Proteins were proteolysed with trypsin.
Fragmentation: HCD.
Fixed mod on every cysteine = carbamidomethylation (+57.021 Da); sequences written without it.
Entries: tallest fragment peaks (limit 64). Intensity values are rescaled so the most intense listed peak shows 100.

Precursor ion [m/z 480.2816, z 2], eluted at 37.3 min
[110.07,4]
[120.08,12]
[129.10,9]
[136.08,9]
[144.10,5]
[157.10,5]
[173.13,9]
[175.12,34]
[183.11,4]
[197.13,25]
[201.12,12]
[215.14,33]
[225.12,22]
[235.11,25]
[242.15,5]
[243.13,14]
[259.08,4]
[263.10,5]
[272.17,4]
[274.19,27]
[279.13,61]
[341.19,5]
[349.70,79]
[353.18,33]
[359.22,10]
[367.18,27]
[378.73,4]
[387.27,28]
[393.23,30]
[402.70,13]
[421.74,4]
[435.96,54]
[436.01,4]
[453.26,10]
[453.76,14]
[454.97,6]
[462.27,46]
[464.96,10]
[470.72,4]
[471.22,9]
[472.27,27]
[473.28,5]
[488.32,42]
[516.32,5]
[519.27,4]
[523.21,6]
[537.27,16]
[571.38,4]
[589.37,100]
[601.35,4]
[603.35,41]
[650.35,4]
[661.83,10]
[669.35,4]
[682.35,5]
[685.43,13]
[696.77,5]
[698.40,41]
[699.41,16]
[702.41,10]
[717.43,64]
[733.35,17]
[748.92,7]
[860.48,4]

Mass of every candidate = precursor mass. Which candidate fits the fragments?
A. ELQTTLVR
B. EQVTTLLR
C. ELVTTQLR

(A)
Looking at matched b and y ions, we get 8 for A, 1 for B and 4 for C.

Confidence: almost certain
Assignments: y5+ 589.37, y6+ 717.43, y4+ 488.32, y1+ 175.12, b3-H2O+ 353.18, a2+ 215.14, y3+ 387.27, y2+ 274.19, b2-H2O+ 225.12, b2+ 243.13, y6++ 359.22, b6-NH3+ 669.35